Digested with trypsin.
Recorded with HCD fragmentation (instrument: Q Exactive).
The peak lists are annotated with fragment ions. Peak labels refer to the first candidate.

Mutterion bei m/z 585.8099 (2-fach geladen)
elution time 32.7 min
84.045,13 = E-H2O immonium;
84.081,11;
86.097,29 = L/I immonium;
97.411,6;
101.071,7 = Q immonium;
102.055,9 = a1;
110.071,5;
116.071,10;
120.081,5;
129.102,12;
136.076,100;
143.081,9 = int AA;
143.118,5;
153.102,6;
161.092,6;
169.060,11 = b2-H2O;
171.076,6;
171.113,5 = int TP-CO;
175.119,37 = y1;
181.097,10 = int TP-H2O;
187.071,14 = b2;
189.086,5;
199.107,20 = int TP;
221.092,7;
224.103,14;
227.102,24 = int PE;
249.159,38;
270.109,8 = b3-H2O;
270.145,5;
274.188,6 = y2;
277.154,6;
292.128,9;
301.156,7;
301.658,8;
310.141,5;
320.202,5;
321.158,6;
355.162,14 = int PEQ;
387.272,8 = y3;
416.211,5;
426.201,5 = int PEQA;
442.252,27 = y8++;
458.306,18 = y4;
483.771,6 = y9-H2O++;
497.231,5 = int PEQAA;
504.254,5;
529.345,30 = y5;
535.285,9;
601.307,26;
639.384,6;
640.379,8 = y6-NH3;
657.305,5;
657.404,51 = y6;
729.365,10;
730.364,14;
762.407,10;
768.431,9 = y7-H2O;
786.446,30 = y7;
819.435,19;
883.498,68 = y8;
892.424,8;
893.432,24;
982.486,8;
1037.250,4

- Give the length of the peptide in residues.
  It contains 11 residues.

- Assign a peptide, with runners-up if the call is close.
  EGTPEQAALVR
Confidence in the match: 99%

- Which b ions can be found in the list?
  b2.

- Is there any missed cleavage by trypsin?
  None were missed.